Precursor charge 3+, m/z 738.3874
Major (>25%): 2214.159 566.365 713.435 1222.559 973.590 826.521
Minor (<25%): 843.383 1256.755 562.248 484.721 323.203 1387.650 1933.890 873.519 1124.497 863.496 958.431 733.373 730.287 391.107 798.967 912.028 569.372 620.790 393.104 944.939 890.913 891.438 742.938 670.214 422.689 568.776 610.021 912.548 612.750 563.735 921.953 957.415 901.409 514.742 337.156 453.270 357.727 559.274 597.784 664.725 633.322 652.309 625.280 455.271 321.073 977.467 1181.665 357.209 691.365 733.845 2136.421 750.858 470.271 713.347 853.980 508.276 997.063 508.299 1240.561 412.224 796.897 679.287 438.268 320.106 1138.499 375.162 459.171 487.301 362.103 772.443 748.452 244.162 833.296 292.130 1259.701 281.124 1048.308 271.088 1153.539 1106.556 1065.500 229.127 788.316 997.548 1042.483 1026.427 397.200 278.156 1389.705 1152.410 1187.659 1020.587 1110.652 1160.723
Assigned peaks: [(244.162, "y2 +PK"), (566.365, "y5 +PPK"), (713.435, "y6 +F"), (826.521, "y7 +L"), (973.590, "y8 +F"), (487.301, "y8^2"), (1256.755, "y11 +PSV"), (798.967, "y15^2"), (863.496, "y16^2 +E"), (912.028, "y17^2 +P"), (391.107, "b3 +C[Cysteinyl]PA"), (730.287, "b6 +PEL"), (843.383, "b7 +L"), (957.415, "b9 +GG"), (1240.561, "b12 +PSV"), (1387.650, "b13 +F"), (1222.559, "b12-H2O"), (453.270, "internal PELL"), (508.276, "internal PAPEL")]
Top candidate: C[Cysteinyl]PAPELLGGPSVFLFPPKPK
ID confidence: very likely, 85%
PTMs: cysteinylation on C1 | Formula: C104H161N23O26S2 | Calculated monoisotopic mass: 2212.1425 Da | Share of listed intensity explained: 39% | Bonds covered: 11 of 19 | Neutral mass: 2212.140 Da

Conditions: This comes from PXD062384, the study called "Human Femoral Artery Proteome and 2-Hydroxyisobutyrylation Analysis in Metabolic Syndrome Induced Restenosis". Organism: Homo sapiens. Peptides were produced with trypsin as the protease. Instrument used: timsTOF Pro. The peak lists were processed by MaxQuant, which moves fragments of known charge to their 1+ m/z.